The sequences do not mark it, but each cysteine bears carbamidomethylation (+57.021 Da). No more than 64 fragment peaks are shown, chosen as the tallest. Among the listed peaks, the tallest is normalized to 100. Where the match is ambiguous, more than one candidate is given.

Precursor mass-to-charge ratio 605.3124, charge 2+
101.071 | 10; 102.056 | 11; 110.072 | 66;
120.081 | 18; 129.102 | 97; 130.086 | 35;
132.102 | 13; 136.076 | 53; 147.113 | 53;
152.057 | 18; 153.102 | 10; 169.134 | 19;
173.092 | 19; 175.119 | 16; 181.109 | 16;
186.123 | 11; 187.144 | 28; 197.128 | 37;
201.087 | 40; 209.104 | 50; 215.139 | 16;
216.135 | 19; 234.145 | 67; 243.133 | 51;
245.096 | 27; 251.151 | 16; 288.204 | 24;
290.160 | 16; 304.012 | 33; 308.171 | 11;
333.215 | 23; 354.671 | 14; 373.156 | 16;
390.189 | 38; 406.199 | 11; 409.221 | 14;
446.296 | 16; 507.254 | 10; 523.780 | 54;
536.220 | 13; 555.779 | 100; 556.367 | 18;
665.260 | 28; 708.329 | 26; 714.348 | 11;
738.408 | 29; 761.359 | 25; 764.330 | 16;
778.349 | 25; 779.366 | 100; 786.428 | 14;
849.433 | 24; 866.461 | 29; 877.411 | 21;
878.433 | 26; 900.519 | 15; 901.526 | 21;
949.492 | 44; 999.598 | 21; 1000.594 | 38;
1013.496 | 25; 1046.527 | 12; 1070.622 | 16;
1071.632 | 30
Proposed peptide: VPM(+15.99)QYEIVSK
Match confidence: very strong
Chemical formula: C54H88N12O17S | Calculated mass: 1208.6111 Da | Mass error: -0.7 ppm | Explained intensity: 46% | Cleavages seen: 8 of 9 | Source protein: YceI-like domain protein (HCBAA847_2166, A0AAI8MQV1) | Protein positions: 130-139 | Organism: Helicobacter cinaedi | Precursor neutral mass: 1208.610 Da | Stretches of unproven order: Y5-E6
Peaks accounted for: 101.071 -> Q immonium, 102.056 -> E immonium, 129.102 -> y1-H2O, 130.086 -> y1-NH3, 136.076 -> Y immonium, 147.113 -> y1, 169.134 -> a2, 197.128 -> b2, 216.135 -> y2-H2O, 234.145 -> y2, 333.215 -> y3, 373.156 -> internal-PM(+15.99)Q, 406.199 -> internal-YEI, 446.296 -> y4, 507.254 -> y8++, 523.780 -> y9-CH4SO++, 536.220 -> internal-PM(+15.99)QY, 555.779 -> y9++, 665.260 -> internal-PM(+15.99)QYE, 738.408 -> y6, 764.330 -> b6, 778.349 -> internal-PM(+15.99)QYEI, 849.433 -> y7-NH3, 866.461 -> y7, 877.411 -> b7, 1013.496 -> y8

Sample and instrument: Species sampled: Helicobacter cinaedi CCUG 18818 = ATCC BAA-847. The sample: strain: ATCC BAA-847. Proteins were digested with trypsin. Spectrometer: Q Exactive HF.